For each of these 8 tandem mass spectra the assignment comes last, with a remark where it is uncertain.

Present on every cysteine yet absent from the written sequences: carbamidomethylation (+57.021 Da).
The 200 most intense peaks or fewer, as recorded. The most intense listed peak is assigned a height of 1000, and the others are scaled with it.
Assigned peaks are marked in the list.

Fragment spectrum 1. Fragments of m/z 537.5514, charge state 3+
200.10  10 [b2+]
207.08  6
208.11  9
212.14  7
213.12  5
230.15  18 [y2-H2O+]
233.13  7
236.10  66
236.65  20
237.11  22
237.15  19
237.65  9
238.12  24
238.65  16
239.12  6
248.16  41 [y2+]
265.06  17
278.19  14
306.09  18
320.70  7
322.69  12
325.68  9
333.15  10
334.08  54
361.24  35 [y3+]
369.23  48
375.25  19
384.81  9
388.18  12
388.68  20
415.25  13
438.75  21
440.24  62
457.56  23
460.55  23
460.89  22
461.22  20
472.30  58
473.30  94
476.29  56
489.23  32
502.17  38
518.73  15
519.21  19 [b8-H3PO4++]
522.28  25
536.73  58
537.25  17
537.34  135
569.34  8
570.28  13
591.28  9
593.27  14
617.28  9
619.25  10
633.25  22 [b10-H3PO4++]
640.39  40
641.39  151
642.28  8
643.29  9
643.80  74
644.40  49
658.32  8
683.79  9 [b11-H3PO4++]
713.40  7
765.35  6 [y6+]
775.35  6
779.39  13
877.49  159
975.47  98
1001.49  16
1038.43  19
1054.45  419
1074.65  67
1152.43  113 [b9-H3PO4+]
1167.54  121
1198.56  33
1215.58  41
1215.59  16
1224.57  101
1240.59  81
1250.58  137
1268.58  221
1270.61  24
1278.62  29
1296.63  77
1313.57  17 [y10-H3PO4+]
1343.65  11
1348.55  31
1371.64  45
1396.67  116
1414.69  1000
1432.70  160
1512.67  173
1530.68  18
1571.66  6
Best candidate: AQS(ph)RS(ph)RECDITK
Reliability: 90%
Formula: C56H101N21O28P2S
Monoisotopic mass: 1609.6321 Da
Matched intensity: 6%

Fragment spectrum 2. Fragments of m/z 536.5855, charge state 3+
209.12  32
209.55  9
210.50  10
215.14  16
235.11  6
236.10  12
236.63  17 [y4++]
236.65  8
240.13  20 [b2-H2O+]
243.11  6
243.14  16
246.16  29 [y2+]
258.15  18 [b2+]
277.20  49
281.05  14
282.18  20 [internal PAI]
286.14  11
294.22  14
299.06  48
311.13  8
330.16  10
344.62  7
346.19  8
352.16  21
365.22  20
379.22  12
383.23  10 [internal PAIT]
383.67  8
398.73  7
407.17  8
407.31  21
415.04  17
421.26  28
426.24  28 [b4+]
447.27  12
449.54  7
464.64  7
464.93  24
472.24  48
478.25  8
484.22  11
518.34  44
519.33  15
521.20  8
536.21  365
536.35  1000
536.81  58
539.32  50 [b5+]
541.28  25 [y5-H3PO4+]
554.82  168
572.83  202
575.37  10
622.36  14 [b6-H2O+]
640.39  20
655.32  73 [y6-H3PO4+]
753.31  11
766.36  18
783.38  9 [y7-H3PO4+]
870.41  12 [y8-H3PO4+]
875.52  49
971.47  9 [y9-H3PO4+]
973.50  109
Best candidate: KEPAITSQNS(ph)PEAR
Reliability: 99%
Formula: C63H107N20O27P
Monoisotopic mass: 1606.7352 Da
Matched intensity: 11%

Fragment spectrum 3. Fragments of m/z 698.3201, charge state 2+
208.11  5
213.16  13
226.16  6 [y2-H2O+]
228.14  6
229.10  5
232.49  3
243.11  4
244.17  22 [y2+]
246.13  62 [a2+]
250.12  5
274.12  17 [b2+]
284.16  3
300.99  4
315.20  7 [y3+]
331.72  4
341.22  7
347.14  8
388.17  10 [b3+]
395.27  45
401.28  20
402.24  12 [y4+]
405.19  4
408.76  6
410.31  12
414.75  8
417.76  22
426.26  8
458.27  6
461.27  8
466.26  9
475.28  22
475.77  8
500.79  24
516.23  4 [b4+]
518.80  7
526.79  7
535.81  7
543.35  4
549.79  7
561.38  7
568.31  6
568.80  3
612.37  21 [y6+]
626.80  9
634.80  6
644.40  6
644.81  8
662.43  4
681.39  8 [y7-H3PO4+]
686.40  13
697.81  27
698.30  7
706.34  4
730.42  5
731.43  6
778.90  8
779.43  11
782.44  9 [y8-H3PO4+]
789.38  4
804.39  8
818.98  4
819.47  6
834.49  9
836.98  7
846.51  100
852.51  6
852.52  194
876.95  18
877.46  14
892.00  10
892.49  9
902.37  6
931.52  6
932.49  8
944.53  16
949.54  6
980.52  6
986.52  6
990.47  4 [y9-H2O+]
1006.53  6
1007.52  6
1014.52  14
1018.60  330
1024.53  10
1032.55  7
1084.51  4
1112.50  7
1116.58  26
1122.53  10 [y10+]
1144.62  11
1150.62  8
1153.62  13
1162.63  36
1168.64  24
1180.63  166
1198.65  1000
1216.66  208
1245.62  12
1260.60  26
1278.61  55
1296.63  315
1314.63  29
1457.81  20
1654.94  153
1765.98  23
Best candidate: CLNQTS(ph)PISAPK
Reliability: 70%
Alternatives: CLNQT(ph)SPISAPK (confidence 20%)
Localization is not certain.

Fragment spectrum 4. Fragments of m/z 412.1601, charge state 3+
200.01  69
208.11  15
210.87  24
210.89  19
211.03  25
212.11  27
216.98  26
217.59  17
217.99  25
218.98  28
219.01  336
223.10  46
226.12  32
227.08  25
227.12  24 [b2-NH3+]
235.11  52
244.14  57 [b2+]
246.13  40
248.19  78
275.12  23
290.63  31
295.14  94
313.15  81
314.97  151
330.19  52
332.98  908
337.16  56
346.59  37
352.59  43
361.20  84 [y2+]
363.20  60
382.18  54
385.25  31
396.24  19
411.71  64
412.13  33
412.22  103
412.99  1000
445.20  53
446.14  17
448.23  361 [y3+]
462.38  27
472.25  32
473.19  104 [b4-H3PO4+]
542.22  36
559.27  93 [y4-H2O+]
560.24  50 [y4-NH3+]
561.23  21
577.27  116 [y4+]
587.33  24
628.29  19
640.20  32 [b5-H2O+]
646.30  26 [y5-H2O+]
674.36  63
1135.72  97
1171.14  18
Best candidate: SRS(ph)CSESWR
Reliability: 90%
Alternatives: SRSCS(ph)ESWR (confidence 10%)
Localization is not certain.
Formula: C45H72N17O20PS
Monoisotopic mass: 1233.4598 Da
Matched intensity: 19%

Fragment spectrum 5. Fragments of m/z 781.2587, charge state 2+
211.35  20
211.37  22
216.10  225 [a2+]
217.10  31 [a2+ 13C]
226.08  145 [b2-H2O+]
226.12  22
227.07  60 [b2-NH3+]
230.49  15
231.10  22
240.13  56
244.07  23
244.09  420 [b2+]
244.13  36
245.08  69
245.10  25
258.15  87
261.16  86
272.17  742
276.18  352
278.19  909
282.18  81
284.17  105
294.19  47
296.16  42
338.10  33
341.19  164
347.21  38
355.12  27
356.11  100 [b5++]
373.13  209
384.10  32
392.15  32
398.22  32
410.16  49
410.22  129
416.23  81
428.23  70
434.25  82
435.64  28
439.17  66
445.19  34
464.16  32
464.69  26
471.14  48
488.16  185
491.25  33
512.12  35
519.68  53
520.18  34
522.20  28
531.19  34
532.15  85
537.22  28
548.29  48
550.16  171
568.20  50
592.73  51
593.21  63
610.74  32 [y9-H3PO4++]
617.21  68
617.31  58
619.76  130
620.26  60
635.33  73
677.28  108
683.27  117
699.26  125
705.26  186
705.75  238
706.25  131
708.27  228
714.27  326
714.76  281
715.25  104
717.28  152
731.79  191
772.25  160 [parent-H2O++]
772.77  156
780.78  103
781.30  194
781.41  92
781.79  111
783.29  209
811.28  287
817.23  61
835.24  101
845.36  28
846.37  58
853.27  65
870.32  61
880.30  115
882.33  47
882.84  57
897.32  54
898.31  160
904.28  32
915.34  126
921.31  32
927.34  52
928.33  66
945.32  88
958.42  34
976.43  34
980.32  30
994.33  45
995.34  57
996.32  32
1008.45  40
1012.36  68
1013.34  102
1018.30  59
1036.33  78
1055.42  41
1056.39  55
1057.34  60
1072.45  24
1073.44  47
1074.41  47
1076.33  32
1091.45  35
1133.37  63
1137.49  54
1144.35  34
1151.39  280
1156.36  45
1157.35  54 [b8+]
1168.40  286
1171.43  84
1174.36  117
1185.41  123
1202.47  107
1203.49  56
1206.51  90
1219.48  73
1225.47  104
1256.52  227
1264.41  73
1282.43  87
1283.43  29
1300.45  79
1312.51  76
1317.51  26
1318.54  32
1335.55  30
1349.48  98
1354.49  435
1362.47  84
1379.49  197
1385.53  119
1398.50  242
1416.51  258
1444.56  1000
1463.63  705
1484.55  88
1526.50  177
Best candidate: ENYS(ph)HHT(ph)QDDR
Reliability: 80%

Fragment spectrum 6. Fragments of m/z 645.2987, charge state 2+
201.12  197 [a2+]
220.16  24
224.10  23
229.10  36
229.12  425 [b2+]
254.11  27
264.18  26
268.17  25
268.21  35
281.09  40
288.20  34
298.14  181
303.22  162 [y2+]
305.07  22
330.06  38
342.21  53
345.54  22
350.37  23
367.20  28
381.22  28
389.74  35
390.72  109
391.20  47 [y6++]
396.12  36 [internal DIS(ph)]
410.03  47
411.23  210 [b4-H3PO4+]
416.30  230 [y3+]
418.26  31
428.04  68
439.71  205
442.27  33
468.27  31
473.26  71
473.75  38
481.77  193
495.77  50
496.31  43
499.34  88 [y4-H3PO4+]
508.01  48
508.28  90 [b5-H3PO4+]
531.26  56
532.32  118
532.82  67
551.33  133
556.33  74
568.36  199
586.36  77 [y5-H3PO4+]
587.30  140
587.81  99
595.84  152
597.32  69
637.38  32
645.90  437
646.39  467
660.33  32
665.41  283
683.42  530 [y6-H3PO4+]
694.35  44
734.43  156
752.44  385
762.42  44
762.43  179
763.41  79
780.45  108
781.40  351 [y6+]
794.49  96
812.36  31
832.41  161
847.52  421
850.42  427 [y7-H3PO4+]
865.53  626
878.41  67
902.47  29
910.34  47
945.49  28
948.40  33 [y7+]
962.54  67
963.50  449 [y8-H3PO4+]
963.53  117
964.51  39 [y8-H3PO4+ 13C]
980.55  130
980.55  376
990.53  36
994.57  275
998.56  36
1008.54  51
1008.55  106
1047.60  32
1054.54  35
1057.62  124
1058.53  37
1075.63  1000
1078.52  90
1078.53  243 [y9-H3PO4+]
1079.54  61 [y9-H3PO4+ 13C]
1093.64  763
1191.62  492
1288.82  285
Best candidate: IDIS(ph)PST(ph)LRK
Reliability: 95%
Formula: C49H90N14O22P2
Monoisotopic mass: 1288.5829 Da
Matched intensity: 26%

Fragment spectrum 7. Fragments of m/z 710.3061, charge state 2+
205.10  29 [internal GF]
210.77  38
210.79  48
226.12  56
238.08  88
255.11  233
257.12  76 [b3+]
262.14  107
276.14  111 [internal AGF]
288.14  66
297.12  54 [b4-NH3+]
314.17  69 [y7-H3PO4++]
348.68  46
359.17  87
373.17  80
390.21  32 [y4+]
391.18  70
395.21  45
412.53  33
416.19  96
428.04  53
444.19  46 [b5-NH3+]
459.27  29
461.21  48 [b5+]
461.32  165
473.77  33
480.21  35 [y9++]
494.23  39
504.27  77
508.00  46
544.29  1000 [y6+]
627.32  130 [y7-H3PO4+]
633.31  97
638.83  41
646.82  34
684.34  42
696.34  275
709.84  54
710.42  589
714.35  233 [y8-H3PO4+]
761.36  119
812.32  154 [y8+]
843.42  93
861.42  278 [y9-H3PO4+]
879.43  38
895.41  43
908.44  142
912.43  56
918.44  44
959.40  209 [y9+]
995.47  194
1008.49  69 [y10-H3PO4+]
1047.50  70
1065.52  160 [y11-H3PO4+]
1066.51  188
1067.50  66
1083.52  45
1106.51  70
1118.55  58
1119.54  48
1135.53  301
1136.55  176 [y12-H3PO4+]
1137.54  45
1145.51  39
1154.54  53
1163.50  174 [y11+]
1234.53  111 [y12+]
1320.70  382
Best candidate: GQAGFFST(ph)PGGASR
Reliability: 98%
Formula: C58H87N18O22P
Monoisotopic mass: 1418.5980 Da
Matched intensity: 40%

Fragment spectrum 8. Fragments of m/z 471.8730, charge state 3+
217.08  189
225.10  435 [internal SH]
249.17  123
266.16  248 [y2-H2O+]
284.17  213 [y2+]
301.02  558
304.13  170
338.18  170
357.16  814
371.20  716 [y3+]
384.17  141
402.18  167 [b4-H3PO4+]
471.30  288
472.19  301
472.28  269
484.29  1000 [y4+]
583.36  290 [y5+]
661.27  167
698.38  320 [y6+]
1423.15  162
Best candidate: QGS(ph)FSEDVISHK
Reliability: 60%
Alternatives: QGSFS(ph)EDVISHK (confidence 35%)
Localization is not certain.

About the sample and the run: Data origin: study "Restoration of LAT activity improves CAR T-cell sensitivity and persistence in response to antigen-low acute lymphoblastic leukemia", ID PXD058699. Sample: Homo sapiens. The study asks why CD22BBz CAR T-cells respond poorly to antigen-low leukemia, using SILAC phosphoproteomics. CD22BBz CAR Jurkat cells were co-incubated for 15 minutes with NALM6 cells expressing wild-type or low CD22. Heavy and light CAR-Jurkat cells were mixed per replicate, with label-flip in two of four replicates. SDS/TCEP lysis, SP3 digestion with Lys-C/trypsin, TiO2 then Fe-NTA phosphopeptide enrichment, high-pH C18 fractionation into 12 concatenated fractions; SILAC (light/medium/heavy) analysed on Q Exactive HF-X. Peptides were generated by digestion with trypsin. MS instrument: Q Exactive HF-X. Fragments with a clear isotope pattern were recalculated as singly charged ions.